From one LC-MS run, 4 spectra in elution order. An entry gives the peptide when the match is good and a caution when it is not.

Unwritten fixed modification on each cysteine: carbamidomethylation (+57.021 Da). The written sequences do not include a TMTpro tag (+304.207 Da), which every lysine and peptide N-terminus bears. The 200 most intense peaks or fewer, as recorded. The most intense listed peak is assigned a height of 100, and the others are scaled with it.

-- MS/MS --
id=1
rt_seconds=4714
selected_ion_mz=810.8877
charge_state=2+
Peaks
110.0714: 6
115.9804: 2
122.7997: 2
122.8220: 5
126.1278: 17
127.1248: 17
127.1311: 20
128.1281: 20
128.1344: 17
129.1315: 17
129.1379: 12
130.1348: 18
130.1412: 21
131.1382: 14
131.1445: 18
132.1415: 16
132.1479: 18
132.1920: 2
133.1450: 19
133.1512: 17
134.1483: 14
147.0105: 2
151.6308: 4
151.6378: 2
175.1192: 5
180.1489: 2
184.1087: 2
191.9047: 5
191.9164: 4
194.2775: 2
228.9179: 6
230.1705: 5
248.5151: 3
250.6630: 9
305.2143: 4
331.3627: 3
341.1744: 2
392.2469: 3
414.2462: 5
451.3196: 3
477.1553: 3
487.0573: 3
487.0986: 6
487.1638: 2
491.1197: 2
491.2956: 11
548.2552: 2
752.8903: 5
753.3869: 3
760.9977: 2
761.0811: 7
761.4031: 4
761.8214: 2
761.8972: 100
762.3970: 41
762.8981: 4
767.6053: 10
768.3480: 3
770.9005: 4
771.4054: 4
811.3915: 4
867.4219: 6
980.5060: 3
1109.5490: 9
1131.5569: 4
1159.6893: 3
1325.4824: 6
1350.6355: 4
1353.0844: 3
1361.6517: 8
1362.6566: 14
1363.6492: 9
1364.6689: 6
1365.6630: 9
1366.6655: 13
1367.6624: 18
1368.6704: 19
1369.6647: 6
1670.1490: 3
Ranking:
1. SSECVLELGS[+79.9663]R: 99%
PTMs: phosphorylation on S10; Calculated monoisotopic mass: 1619.7551 Da
Fragment annotation:
m/z 126.13: tag reporter
m/z 127.12: tag reporter
m/z 127.13: tag reporter
m/z 128.13: tag reporter
m/z 128.13: tag reporter
m/z 129.13: tag reporter
m/z 129.14: tag reporter
m/z 130.13: tag reporter
m/z 130.14: tag reporter
m/z 131.14: tag reporter
m/z 131.14: tag reporter
m/z 132.14: tag reporter
m/z 132.15: tag reporter
m/z 133.15: tag reporter
m/z 133.15: tag reporter
m/z 134.15: tag reporter
m/z 175.12: y1
m/z 305.21: intact tag
m/z 392.25: b1
m/z 414.25: y4-98
m/z 761.90: precursor-98^2
m/z 762.40: precursor-98^2 iso1
m/z 762.90: precursor-98^2 iso2
m/z 768.35: b4
m/z 867.42: b5
m/z 980.51: b6
m/z 1109.55: b7
m/z 1131.56: y10-98

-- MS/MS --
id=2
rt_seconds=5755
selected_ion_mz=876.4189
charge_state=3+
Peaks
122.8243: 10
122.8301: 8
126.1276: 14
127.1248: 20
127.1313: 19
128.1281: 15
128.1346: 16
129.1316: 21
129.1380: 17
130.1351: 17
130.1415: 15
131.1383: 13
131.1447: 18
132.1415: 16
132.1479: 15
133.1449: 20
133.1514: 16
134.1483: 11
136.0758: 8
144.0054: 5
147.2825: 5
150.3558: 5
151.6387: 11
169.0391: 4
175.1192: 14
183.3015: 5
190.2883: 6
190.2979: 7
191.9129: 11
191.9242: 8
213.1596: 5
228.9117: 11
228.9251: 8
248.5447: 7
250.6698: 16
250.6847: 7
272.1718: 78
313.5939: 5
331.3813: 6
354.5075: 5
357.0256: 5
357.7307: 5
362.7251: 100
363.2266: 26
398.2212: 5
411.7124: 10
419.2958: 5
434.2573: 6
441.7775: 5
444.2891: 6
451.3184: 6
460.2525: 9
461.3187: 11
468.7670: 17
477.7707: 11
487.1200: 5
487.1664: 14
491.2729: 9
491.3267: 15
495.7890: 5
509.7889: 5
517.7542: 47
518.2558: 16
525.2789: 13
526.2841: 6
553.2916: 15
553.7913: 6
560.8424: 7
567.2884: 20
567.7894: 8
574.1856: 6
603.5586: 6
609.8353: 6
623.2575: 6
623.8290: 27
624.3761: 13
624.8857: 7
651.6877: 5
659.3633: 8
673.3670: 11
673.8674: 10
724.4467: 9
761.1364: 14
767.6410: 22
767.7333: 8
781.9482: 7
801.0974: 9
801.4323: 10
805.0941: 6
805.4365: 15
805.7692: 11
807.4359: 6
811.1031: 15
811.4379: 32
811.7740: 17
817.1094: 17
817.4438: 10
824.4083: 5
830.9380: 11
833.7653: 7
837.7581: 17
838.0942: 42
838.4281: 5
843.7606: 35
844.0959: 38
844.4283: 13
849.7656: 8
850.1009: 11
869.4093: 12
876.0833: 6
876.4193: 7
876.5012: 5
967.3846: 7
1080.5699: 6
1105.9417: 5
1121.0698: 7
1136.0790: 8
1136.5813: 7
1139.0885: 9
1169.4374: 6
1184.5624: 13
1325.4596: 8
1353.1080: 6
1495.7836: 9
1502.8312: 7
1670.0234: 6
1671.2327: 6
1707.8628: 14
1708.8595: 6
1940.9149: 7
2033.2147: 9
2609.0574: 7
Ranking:
1. RPPS[+79.9663]PDVIVLSDSEQPSS[+79.9663]PR: 90%
2. RPPS[+79.9663]PDVIVLSDSEQPS[+79.9663]SPR: 5%
The doubt is over which residue is modified.
PTMs: phosphorylation on S4 and phosphorylation on S18; Calculated monoisotopic mass: 2626.2366 Da
Fragment annotation (first sequence):
m/z 126.13: tag reporter
m/z 127.12: tag reporter
m/z 127.13: tag reporter
m/z 128.13: tag reporter
m/z 128.13: tag reporter
m/z 129.13: tag reporter
m/z 129.14: tag reporter
m/z 130.14: tag reporter
m/z 130.14: tag reporter
m/z 131.14: tag reporter
m/z 131.14: tag reporter
m/z 132.14: tag reporter
m/z 132.15: tag reporter
m/z 133.14: tag reporter
m/z 133.15: tag reporter
m/z 134.15: tag reporter
m/z 175.12: y1
m/z 213.16: int VI
m/z 272.17: y2
m/z 362.73: b4-98^2
m/z 363.23: b4-98^2 iso1
m/z 411.71: b4^2
m/z 461.32: b1
m/z 468.77: b6-98^2
m/z 517.75: b6^2
m/z 518.26: b6^2 iso1
m/z 525.28: y5-98
m/z 526.28: y5-98 iso1
m/z 567.29: b7^2
m/z 567.79: b7^2 iso1
m/z 623.26: y5
m/z 623.83: b8^2
m/z 624.38: b9-98^2
m/z 673.37: b9^2
m/z 673.87: b9^2 iso1
m/z 724.45: b4-98
m/z 781.95: b12-98^2
m/z 830.94: b12^2
m/z 843.76: precursor-98^3
m/z 844.10: precursor-98^3 iso1
m/z 844.43: precursor-98^3 iso2
m/z 869.41: y8-98
m/z 876.42: precursor^3
m/z 967.38: y8
m/z 1169.44: y10
m/z 1184.56: y11-98
m/z 1495.78: y14-98
m/z 1707.86: y16-98
m/z 1708.86: y16-98 iso1

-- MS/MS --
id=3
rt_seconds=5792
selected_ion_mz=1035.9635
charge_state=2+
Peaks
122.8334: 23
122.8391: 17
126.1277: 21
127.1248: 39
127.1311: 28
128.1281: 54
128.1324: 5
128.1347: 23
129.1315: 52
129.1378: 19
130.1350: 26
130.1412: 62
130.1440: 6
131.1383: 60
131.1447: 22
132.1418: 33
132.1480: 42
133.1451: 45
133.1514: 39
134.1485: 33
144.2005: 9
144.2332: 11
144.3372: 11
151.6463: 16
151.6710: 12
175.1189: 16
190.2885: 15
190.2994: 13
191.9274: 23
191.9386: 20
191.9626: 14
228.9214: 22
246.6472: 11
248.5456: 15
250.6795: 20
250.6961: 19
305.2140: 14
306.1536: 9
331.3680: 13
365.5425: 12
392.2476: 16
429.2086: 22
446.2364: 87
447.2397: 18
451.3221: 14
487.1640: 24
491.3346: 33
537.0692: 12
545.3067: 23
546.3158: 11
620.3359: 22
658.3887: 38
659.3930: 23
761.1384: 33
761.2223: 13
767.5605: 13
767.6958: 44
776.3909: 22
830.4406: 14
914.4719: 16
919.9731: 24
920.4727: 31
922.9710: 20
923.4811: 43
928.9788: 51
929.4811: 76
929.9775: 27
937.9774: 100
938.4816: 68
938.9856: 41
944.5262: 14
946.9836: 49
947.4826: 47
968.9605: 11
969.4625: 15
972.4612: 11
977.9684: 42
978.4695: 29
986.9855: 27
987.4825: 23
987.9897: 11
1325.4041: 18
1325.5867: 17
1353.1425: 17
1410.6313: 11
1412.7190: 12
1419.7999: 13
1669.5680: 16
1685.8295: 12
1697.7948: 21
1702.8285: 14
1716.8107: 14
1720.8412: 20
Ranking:
1. SGGNS[+79.9663]SSS[+79.9663]LGDIVPSSR: 35%
2. SGGNS[+79.9663]SS[+79.9663]SLGDIVPSSR: 25%
3. SGGNSS[+79.9663]SS[+79.9663]LGDIVPSSR: 15%
4. SGGNSS[+79.9663]S[+79.9663]SLGDIVPSSR: 15%
The doubt is over which residue is modified.
Fragment annotation (first sequence):
m/z 126.13: tag reporter
m/z 127.12: tag reporter
m/z 127.13: tag reporter
m/z 128.13: tag reporter
m/z 128.13: tag reporter
m/z 128.13: tag reporter
m/z 129.13: tag reporter
m/z 129.14: tag reporter
m/z 130.14: tag reporter
m/z 130.14: tag reporter
m/z 130.14: tag reporter
m/z 131.14: tag reporter
m/z 131.14: tag reporter
m/z 132.14: tag reporter
m/z 132.15: tag reporter
m/z 133.15: tag reporter
m/z 133.15: tag reporter
m/z 134.15: tag reporter
m/z 175.12: y1
m/z 305.21: intact tag
m/z 392.25: b1
m/z 429.21: y4-17
m/z 446.24: y4
m/z 447.24: y4 iso1
m/z 545.31: y5
m/z 620.34: b4
m/z 658.39: y6
m/z 659.39: y6 iso1
m/z 776.39: b6-98
m/z 830.44: y8

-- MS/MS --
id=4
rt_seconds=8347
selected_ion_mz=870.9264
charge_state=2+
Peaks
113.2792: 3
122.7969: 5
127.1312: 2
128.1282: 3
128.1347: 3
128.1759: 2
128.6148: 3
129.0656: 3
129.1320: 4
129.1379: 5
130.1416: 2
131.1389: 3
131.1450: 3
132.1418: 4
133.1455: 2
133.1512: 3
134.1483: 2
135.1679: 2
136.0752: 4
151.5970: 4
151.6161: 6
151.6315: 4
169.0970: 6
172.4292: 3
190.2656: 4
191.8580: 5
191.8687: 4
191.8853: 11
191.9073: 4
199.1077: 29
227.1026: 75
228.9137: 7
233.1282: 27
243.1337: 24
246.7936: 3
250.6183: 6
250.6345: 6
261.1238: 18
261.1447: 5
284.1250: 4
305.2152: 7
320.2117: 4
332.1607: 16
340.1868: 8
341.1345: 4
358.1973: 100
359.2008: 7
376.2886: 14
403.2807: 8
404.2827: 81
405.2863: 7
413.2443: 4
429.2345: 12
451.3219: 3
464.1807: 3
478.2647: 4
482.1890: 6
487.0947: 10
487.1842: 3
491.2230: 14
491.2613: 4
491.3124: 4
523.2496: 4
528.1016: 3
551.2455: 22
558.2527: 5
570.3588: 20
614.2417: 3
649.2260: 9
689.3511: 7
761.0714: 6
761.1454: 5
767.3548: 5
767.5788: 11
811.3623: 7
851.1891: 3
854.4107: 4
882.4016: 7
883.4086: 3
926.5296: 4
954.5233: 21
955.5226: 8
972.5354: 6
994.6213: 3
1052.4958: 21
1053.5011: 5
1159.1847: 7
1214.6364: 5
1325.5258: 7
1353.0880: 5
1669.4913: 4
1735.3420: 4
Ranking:
1. VPS[+79.9663]PTGEPYAPEL: 95%
2. VPSPT[+79.9663]GEPYAPEL: 5%
The doubt is over which residue is modified.
PTMs: phosphorylation on S3; Calculated monoisotopic mass: 1739.8344 Da
Fragment annotation (first sequence):
m/z 127.13: tag reporter
m/z 128.13: tag reporter
m/z 128.13: tag reporter
m/z 129.13: tag reporter
m/z 129.14: tag reporter
m/z 130.14: tag reporter
m/z 131.14: tag reporter
m/z 131.15: tag reporter
m/z 132.14: tag reporter
m/z 133.15: tag reporter
m/z 133.15: tag reporter
m/z 134.15: tag reporter
m/z 136.08: imm(Y)
m/z 169.10: int AP
m/z 199.11: int PT
m/z 227.10: int EP
m/z 233.13: int PY-28
m/z 243.13: y2-18
m/z 261.12: int PY
m/z 261.14: y2
m/z 284.13: int GEP
m/z 305.22: intact tag
m/z 332.16: int PYA
m/z 340.19: y3-18
m/z 358.20: y3
m/z 359.20: y3 iso1
m/z 376.29: a1
m/z 404.28: b1
m/z 405.29: b1 iso1
m/z 429.23: y4
m/z 558.25: int PYAPE
m/z 570.36: b3-98
m/z 649.23: int PS[+79.9663]PTGE
m/z 689.35: y6
m/z 954.52: b7-98
m/z 955.52: b7-98 iso1
m/z 1052.50: b7
m/z 1053.50: b7 iso1
m/z 1214.64: b9-98

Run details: Species: Mus musculus. Whole brains snap-frozen, trypsin-digested, fractionated by solid-phase extraction; phosphopeptides enriched by site-specific antibody immunoaffinity (protein A beads); LC-MS/MS on Orbitrap Fusion. Experimental condition: material: whole brain; time: postnatal day 21; extract: phosphopeptide immunoaffinity enrichment. Peptides were produced with trypsin as the protease. Data were collected with HCD fragmentation on Orbitrap Fusion.